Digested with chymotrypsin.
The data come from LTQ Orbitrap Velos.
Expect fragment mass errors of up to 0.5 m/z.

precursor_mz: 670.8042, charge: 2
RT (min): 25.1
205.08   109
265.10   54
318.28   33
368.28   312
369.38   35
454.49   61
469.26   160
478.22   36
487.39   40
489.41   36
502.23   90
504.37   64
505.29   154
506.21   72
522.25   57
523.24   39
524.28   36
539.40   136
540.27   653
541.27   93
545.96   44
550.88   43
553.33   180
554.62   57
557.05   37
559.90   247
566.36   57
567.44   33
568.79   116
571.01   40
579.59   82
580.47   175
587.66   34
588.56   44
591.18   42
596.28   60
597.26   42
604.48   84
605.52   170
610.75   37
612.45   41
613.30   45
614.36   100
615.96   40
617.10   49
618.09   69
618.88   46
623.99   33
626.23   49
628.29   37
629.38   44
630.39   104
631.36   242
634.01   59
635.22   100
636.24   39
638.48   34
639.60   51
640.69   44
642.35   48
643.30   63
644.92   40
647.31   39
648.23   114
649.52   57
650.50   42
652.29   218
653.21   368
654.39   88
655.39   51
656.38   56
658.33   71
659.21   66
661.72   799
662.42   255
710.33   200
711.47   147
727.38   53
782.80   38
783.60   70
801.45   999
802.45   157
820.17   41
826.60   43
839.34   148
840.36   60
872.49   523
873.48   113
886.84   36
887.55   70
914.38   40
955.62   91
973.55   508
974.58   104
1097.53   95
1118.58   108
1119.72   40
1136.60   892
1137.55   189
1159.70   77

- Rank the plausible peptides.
  DKEEEGLATYW, firm

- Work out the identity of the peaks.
  - y1, 205.08
- y2, 368.28
- y2 13C, 369.38
- y3, 469.26
- b4, 502.23
- y4, 540.27
- y4 13C, 541.27
- b10++, 568.79
- y10-H2O++, 604.48
- b5-NH3, 614.36
- b5, 631.36
- y5, 653.21
- y5 13C, 654.39
- precursor-H2O++, 661.72
- y6, 710.33
- b7, 801.45
- b7 13C, 802.45
- y7, 839.34
- y7 13C, 840.36
- b8, 872.49
- b8 13C, 873.48
- b9, 973.55
- b9 13C, 974.58
- y9, 1097.53
- b10-H2O, 1118.58
- b10-H2O 13C, 1119.72
- b10, 1136.60
- b10 13C, 1137.55

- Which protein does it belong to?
  Netrin-G2 (NTNG2, Q96CW9), residues 97 to 107.

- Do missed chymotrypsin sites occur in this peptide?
  missed=2; after L7 and Y10.

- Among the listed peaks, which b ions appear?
  b4, b5, b7, b8, b9 and b10.